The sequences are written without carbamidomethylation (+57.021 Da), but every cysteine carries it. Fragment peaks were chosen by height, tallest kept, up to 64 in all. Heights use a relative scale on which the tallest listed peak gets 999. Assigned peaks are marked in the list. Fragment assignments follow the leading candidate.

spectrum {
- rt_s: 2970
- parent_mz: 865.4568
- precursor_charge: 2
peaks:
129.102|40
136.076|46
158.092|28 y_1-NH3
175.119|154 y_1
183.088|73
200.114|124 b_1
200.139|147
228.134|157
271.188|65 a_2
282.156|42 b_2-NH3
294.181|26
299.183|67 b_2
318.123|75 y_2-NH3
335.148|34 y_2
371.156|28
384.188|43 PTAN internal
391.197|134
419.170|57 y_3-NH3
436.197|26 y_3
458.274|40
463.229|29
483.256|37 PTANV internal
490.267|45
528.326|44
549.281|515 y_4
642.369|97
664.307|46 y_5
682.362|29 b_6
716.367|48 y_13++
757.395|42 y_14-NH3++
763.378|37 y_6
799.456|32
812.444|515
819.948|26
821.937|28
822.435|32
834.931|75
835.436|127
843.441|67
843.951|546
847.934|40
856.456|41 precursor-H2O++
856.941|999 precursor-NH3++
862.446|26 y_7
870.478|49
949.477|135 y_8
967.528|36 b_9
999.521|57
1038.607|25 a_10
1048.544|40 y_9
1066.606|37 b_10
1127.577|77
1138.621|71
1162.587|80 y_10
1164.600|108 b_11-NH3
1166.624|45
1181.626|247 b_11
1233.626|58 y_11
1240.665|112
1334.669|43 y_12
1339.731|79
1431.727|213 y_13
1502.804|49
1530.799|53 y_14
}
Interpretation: [Carbamyl]-RVPTANVSVVDLTCR (0.99)
Elemental formula: C71H124N24O24S | Monoisotopic mass: 1728.8941 Da | Share of listed intensity explained: 55% | Source protein: Glyceraldehyde-3-phosphate dehydrogenase (GAPDH, P04406) | Location: 234-248 | Species: Homo sapiens | Measured neutral mass: 1728.899 Da | Order not shown by the fragments: none

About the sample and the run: The sample is from Homo sapiens. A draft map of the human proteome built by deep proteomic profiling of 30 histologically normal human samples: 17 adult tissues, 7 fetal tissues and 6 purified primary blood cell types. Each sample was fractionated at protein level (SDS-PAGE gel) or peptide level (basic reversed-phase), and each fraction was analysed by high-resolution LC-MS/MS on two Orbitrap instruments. The fragmentation method was HCD.